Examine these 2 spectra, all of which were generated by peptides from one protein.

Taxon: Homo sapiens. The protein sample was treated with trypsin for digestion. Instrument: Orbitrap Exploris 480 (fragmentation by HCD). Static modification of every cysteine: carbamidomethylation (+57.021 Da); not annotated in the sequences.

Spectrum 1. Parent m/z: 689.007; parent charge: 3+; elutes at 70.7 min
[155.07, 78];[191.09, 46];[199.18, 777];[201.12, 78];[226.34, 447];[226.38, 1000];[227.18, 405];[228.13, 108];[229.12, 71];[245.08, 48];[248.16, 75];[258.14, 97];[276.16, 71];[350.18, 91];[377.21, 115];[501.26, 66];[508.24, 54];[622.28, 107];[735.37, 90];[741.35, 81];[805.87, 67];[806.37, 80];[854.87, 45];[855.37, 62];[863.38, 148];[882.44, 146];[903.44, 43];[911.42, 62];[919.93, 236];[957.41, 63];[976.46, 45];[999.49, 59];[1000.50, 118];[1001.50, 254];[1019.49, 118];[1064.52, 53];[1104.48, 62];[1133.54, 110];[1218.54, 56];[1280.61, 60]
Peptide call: ILLDESNFNHFLNMTEK
Conf.: 99%
Explained peaks: 199.18: a2, 201.12: int(LD-28), 227.18: b2, 228.13: int(LN), 229.12: int(LD), 245.08: int(DE), 258.14: y2-18, 276.16: y2, 377.21: y3, 508.24: y4, 622.28: y5, 735.37: y6, 741.35: y12^2+, 805.87: y13^2+, 806.37: y13^2+ isotope, 854.87: y14-17^2+, 855.37: y14-17^2+ isotope, 863.38: y14^2+, 882.44: y7, 911.42: y15-17^2+, 919.93: y15^2+, 976.46: y16^2+, 1001.50: y8-18, 1019.49: y8, 1133.54: y9, 1280.61: y10

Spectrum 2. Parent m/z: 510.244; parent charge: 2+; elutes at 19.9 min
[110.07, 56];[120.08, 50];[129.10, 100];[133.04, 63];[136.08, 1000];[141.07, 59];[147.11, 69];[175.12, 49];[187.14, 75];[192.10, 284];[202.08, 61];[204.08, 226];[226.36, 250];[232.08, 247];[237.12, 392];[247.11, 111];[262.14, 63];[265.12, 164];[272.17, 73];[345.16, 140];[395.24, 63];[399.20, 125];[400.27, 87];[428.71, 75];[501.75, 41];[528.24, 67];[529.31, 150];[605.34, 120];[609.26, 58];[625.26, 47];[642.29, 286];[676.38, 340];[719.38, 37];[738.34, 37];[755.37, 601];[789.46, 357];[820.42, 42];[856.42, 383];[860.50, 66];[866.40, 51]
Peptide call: YTLNEHDK
Conf.: 99%
Explained peaks: 110.07: imm(H), 129.10: y1-18, 136.08: imm(Y), 147.11: y1, 237.12: a2, 247.11: b2-18, 262.14: y2, 265.12: b2, 399.20: y3, 428.71: y7^2+, 528.24: y4, 625.26: y5-17, 642.29: y5, 738.34: y6-17, 755.37: y6, 856.42: y7

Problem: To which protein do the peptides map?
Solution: Protein FAM83B (FAM83B, Q5T0W9).

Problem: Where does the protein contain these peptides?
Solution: ILLDESNFNHFLNMTEK (178-194), YTLNEHDK (343-350).

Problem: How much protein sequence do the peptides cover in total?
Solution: Covered: 25 of 1011 residues = 2%.